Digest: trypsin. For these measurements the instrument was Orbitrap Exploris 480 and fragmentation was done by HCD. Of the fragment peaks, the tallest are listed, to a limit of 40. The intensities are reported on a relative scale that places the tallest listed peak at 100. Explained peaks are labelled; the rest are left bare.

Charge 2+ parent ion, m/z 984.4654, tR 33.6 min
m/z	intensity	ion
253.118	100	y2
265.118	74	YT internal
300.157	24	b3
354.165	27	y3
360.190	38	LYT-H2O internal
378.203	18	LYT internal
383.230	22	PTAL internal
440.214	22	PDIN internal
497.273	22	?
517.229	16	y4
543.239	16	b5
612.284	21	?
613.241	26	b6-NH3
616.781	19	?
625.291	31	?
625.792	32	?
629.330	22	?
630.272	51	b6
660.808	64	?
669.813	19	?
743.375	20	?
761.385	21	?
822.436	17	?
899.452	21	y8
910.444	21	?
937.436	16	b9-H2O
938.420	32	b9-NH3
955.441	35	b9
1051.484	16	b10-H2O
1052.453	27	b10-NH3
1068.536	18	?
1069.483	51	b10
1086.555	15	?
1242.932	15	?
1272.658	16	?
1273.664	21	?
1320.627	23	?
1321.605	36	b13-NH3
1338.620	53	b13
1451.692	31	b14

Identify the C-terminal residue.
A (alanine).

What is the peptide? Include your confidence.
ALDENSPDINPTALYTYA
P(correct): 99%